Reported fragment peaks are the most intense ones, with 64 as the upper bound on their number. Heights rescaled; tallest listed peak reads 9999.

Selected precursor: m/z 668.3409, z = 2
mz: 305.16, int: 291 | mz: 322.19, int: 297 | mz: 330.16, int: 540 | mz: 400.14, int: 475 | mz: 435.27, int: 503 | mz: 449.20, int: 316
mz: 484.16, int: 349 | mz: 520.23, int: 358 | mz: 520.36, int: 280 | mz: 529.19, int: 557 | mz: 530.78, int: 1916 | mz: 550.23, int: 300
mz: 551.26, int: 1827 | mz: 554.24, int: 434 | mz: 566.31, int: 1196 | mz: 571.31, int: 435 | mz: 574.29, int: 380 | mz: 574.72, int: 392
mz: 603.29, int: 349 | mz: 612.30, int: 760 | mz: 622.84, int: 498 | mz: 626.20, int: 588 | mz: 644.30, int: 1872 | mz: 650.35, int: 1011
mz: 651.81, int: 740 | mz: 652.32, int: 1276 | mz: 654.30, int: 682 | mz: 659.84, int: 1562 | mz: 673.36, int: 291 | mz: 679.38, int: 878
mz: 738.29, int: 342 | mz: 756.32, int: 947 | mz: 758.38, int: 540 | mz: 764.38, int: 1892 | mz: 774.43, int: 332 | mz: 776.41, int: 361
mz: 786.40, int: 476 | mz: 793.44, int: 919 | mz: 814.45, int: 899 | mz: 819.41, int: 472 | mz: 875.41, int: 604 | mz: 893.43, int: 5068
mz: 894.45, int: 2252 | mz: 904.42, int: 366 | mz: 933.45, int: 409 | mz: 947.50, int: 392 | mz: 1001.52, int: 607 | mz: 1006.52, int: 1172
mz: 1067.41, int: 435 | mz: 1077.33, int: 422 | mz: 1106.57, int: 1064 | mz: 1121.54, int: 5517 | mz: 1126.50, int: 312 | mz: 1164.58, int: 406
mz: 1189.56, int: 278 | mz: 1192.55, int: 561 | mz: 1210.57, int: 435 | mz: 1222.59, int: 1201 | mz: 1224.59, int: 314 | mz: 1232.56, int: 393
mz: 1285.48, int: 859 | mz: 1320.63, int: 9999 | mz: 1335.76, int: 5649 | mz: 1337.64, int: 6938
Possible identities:
#1 ITDIENVFQEK (high, 99%)
Modified residues: none
Elemental formula: C59H94N14O21
Calculated mass: 1334.6718 Da
Error: -3.4 ppm
Intensity explained: 26%
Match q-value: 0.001
Organism: Periconia digitata
Observed mass: 1334.667 Da
Order not shown by the fragments: V7-E10
Peak annotations: 330.16 b3 | 603.29 y10-NH3++ | 650.35 y5 | 659.84 precursor-NH3++ | 764.38 y6 | 875.41 y7-H2O | 893.43 y7 | 1006.52 y8 | 1121.54 y9 | 1189.56 b10 | 1222.59 y10

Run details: Species sampled: Periconia digitata. Sample conditions: strain: Y3 (CNCM I-4278); material: mycelium. The peptides result from digestion with trypsin. Analysis was carried out on timsTOF Pro.